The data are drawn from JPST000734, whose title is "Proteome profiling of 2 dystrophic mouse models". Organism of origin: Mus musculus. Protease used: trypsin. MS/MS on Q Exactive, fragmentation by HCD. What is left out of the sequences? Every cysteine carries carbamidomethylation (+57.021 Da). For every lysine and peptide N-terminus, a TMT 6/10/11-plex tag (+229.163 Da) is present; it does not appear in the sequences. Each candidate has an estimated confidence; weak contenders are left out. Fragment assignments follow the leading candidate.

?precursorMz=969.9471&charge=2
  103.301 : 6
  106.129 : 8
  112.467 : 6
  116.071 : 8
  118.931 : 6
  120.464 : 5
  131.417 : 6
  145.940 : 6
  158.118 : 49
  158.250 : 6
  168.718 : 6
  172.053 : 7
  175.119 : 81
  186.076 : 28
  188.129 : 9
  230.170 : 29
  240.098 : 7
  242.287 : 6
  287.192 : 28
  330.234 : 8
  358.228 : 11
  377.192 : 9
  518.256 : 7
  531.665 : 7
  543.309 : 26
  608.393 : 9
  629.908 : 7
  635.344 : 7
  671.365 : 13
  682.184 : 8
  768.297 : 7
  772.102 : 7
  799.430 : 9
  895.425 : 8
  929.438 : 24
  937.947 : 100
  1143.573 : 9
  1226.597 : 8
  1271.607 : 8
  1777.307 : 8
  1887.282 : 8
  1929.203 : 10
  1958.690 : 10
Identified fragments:
mz,ion
937.947,p-CH4SO++
175.119,y1+
230.170,tag ion
287.192,b1+
543.309,b4+
671.365,b5+
358.228,b2+
799.430,b6+
1143.573,b9+
330.234,a2+
518.256,y4+
Candidate sequences:
1. GAGQQQSQEMM(ox)EVDR	50%
2. GAGQQQSQEM(ox)MEVDR	50%
Too few site-determining ions to place the modification firmly.
Source protein: Protein phosphatase 1 regulatory subunit 7 (Ppp1r7, Q3UM45)